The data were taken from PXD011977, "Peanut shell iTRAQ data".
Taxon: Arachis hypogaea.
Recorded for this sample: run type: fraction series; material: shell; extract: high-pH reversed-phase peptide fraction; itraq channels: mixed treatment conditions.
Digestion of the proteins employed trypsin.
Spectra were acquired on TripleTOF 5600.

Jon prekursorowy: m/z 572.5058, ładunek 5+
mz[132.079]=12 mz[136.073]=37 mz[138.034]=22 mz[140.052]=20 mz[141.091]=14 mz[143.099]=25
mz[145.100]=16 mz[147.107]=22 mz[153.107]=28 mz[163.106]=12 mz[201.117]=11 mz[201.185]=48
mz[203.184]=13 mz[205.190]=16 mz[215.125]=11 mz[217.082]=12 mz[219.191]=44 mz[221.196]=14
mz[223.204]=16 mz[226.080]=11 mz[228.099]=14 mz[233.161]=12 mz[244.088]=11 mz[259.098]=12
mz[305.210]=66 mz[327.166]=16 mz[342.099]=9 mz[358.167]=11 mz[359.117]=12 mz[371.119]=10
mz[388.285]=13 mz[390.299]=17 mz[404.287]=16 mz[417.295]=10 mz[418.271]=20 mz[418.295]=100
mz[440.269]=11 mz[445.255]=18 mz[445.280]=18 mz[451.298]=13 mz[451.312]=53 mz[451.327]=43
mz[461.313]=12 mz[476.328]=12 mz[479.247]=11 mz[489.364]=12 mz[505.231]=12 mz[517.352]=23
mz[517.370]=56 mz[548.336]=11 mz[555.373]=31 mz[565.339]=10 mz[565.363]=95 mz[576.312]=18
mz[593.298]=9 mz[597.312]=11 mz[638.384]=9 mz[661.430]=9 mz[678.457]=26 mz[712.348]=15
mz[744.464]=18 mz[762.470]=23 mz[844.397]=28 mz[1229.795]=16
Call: (itraq8)-IVSGTVDQSDGAFLDENQLNK(itraq8)
Match probability: 90%
PTMs: an iTRAQ 8-plex tag on the N-terminus and an iTRAQ 8-plex tag on K21
Calculated monoisotopic mass: 2857.4919 Da
Error: +0.3 ppm
Matched intensity: 31%
Bonds covered: 7 of 20
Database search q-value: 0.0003
Peak labels: 418.295 is b1, 565.363 is y2, 517.370 is b2, 451.312 is y1, 678.457 is y3, 762.470 is b5, 744.464 is b5-H2O, 390.299 is a1, 505.231 is int(FLDE), 489.364 is a2, 548.336 is y2-NH3, 661.430 is b4